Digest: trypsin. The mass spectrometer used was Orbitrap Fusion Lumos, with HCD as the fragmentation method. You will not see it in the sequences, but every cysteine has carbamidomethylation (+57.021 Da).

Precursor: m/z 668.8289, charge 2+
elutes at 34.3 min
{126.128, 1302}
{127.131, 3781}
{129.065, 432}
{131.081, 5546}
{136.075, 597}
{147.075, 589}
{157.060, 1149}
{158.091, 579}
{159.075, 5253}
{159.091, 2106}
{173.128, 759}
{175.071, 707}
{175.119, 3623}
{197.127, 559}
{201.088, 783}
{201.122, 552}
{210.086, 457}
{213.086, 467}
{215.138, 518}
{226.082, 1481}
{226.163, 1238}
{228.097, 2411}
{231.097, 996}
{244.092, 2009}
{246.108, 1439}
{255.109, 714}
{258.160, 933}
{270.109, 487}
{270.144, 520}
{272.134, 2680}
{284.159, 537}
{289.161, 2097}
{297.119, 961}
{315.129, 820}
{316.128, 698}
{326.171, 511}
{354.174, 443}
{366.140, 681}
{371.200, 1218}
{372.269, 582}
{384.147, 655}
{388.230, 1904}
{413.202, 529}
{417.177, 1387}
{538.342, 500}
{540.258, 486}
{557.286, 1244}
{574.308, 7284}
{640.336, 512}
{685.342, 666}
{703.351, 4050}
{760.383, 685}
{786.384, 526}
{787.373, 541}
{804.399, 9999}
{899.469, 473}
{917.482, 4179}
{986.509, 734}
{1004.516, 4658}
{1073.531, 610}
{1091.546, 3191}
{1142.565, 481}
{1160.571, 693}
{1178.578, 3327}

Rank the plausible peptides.
* SASSSLTEWVNR (very strong, 99%)

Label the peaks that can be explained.
131.08 (a2), 147.08 (internal-SS-CO), 157.06 (internal-SS-H2O), 158.09 (y1-NH3), 159.08 (b2), 159.09 (immonium W), 173.13 (internal-SL-CO), 175.07 (internal-SS), 175.12 (y1), 197.13 (internal-LT-H2O), 201.12 (internal-SL), 213.09 (internal-TE-H2O), 215.14 (internal-LT), 228.10 (b3-H2O), 231.10 (internal-TE), 246.11 (b3), 272.13 (y2-NH3), 289.16 (y2), 315.13 (b4-H2O), 316.13 (internal-EW), 371.20 (y3-NH3), 388.23 (y3), 417.18 (internal-TEW), 557.29 (y4-NH3), 574.31 (y4), 685.34 (y5-H2O), 703.35 (y5), 786.38 (y6-H2O), 787.37 (y6-NH3), 804.40 (y6), 899.47 (y7-H2O), 917.48 (y7), 986.51 (y8-H2O), 1004.52 (y8), 1073.53 (y9-H2O), 1091.55 (y9), 1160.57 (y10-H2O), 1178.58 (y10)

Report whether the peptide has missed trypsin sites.
There are none.